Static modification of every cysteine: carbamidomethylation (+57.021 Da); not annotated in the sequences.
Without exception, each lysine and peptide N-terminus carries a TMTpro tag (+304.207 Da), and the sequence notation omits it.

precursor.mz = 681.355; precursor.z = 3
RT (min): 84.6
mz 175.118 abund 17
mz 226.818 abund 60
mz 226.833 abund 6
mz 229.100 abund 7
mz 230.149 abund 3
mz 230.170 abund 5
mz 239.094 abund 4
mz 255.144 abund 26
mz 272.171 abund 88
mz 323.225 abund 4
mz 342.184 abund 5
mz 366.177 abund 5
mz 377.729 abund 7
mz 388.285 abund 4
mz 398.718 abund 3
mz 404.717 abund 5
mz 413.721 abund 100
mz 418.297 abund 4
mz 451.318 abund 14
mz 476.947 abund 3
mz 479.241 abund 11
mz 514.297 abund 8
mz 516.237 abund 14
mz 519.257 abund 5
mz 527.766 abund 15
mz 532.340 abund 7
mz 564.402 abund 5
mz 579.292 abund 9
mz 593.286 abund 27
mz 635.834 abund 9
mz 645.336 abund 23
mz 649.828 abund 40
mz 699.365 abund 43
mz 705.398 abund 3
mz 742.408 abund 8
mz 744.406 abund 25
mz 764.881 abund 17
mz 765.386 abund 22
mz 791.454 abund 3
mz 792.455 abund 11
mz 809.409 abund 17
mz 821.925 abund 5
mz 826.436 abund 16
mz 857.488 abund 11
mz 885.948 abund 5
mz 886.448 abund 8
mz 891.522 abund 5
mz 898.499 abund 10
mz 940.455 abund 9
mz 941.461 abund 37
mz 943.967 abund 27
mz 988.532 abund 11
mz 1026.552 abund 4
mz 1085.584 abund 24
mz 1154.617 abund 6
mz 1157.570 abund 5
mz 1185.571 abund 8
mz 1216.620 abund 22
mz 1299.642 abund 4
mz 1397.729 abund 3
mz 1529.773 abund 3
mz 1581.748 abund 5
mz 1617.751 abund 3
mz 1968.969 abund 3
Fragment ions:
175.118	y1 +R
272.171	y2 +P
514.297	y4 +LE
645.336	y5 +M
744.406	y6 +V
857.488	y7 +L
988.532	y8 +M
1085.584	y9 +P
1216.620	y10 +M
1581.748	y13 +YSD
826.436	b4
413.721	b4++
479.241	b5++ +M
527.766	b6++ +P
1185.571	b7 +M
593.286	b7++
649.828	b8++ +L
1397.729	b9 +V
699.365	b9++
764.881	b10++ +M
885.948	b12++ +LE
255.144	y2-NH3
809.409	b4-NH3
404.717	b4-H2O++
940.455	b5-NH3
519.257	b6-NH3++
1157.570	a7
229.100	internal MP
342.184	internal PML
765.386	b10++ M+1
886.448	b12++ M+1
Likeliest peptide: RYSDMPMLVMLEPR
ID confidence: confident, 99%
Mods: only the fixed ones | Intensity explained: 68% | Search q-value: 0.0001 | Observed mass: 2041.043 Da

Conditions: enzyme=trypsin. Measured on Orbitrap Fusion Lumos.